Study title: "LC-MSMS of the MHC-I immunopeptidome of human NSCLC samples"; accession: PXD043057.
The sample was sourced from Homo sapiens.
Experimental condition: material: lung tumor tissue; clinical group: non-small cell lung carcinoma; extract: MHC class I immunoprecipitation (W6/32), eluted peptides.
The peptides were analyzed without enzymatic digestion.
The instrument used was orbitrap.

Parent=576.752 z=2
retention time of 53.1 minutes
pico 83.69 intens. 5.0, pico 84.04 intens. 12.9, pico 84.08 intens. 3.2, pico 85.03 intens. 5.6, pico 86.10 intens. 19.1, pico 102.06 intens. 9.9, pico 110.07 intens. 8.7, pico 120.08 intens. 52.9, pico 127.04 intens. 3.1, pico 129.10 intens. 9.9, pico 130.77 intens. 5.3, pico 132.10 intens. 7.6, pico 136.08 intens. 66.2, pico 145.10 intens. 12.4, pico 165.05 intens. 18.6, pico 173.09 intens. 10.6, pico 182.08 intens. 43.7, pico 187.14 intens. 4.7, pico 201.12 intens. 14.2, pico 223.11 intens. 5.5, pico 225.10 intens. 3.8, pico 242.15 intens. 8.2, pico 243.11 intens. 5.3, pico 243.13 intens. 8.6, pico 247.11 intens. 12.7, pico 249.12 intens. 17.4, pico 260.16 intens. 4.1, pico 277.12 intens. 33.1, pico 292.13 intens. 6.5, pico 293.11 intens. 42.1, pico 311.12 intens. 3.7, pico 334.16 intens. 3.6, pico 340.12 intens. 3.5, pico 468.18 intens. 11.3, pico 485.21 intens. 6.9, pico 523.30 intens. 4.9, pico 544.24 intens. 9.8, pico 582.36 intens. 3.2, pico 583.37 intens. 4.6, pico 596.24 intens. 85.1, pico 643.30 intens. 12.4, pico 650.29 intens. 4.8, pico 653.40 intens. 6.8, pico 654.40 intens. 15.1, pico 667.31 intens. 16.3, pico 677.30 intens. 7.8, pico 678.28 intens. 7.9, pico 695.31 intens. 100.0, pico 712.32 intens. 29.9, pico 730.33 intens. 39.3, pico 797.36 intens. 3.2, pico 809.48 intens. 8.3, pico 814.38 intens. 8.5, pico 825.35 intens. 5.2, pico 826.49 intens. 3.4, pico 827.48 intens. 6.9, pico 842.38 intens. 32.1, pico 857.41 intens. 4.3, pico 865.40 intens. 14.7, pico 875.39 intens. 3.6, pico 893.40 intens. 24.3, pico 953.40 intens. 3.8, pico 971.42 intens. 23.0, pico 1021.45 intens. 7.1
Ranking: {"HSDQQVFEY": "99%"}
Modified residues: none; Monoisotopic mass: 1151.4884 Da; Explained intensity: 61%; Bonds covered: 7 of 8; Source protein: U3 small nucleolar RNA-associated protein 4 homolog (UTP4, Q969X6); Protein's organism: Homo sapiens; Order not fixed by the main ion series: H1-S2
Marked peaks: immonium E-H2O 84.04, immonium E 102.06, immonium H 110.07, immonium F 120.08, immonium Y 136.08, y1 182.08, b2 225.10, internal-FE-CO 249.12, internal-FE 277.12, y2-H2O 293.11, y2 311.12, b3 340.12, b4 468.18, b5 596.24, y5-H2O 667.31, b6-H2O 677.30, b6-NH3 678.28, b6 695.31, a7 814.38, b7-NH3 825.35, b7 842.38, b8-H2O 953.40, b8 971.42